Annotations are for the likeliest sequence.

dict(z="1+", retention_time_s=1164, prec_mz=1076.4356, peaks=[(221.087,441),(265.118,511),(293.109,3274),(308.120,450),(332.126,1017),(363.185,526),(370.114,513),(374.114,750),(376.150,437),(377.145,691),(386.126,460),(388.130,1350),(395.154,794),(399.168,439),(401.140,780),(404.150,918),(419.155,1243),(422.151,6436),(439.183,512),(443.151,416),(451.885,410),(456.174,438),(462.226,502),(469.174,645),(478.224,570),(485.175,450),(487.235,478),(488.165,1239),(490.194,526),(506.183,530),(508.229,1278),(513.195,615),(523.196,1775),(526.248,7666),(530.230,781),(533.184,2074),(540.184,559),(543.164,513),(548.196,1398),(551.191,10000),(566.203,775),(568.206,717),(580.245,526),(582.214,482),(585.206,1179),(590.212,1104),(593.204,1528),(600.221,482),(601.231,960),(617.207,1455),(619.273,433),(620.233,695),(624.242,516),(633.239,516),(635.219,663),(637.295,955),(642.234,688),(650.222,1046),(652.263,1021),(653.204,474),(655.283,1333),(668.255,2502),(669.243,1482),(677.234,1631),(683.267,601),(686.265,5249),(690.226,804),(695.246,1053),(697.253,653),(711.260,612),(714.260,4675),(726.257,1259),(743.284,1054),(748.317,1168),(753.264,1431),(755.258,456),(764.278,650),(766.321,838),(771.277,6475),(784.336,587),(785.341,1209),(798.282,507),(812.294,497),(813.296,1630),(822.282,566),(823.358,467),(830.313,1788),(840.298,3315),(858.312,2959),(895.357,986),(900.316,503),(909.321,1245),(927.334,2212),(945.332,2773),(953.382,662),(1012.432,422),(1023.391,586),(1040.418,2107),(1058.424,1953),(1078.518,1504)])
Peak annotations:
* 551.191 = b4+
* 526.248 = y5+
* 771.277 = b6+
* 422.151 = b3+
* 686.265 = a5+
* 714.260 = b5+
* 840.298 = b7-H2O+
* 293.109 = b2+
* 858.312 = b7+
* 945.332 = b8+
* 927.334 = b8-H2O+
* 533.184 = b4-H2O+
* 1058.424 = prec-H2O+
* 830.313 = a7+
* 523.196 = a4+
* 753.264 = b6-H2O+
* 388.130 = internal-EEE
* 655.283 = y6+
* 508.229 = y5-H2O+
* 743.284 = a6+
* 895.357 = y8-H2O+
* 637.295 = y6-H2O+
* 766.321 = y7-H2O+
* 395.154 = internal-YGSS
* 784.336 = y7+
* 363.185 = y4+
* 265.118 = a2+
* 308.120 = internal-YGS
* 221.087 = internal-YG
Putative IDs:
1) YEEEYGSSL (confidence 0.99)
Share of listed intensity explained: 57%
Bond coverage: 7 of 8
Protein's organism: Homo sapiens
Neutral mass: 1075.428 Da
Order taken from the database: Y1-E2

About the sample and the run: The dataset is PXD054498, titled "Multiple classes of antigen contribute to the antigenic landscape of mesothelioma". The sample under study is from Homo sapiens. Conditions of this sample: material: pleural effusion cells; clinical group: epithelioid malignant pleural mesothelioma; extract: HLA class I peptides (W6/32 immunoprecipitation). The peptides were measured without protease digestion. Which instrument? Bruker Daltonics timsTOF series.